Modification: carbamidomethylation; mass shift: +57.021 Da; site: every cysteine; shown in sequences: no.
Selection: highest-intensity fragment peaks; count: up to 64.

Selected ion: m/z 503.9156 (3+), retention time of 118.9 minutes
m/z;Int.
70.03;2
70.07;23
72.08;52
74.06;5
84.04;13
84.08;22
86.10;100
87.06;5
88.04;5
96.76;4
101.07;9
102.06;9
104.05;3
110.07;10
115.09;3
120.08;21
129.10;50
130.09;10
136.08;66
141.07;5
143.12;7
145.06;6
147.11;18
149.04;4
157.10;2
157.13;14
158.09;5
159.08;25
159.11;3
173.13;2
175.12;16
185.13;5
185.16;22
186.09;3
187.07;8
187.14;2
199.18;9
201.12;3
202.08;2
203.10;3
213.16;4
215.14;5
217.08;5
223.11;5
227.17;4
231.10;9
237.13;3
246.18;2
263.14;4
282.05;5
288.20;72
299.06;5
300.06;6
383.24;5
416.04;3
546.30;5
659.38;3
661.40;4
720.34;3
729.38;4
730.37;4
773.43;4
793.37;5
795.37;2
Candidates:
* DAYSGGSVNLYHVK | 0.99
Modifications: none
Formula: C67H100N18O22
Monoisotopic mass: 1508.7260 Da
Matched intensity: 54%
Bonds covered: 6 of 13
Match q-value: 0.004
Protein match: Proteasome subunit beta (TRIADDRAFT_55706, B3RVM5)
Precursor neutral mass: 1508.725 Da
Order not shown by the fragments: D1-A2, Y3-V8, N9-L10
Peak labels:
| m/z | ion |
|---|---|
| 72.08 | immonium V |
| 74.06 | y1^2 |
| 84.08 | immonium K-NH3 |
| 86.10 | immonium L/I |
| 87.06 | immonium N |
| 88.04 | a1 |
| 110.07 | immonium H |
| 129.10 | y1-H2O |
| 130.09 | y1-NH3 |
| 136.08 | immonium Y |
| 145.06 | int. SG |
| 147.11 | y1 |
| 159.08 | a2 |
| 187.07 | b2 |
| 202.08 | int. SGG |
| 237.13 | int. HV |
| 246.18 | y2 |
| 383.24 | y3 |
| 546.30 | y4 |
| 773.43 | y6 |

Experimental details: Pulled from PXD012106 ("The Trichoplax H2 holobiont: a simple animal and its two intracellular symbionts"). Sample from Trichoplax sp. H2. Sample details: material: whole animals. Proteolytic enzyme: trypsin. The mass spectrometer used was Q Exactive, with HCD as the fragmentation method.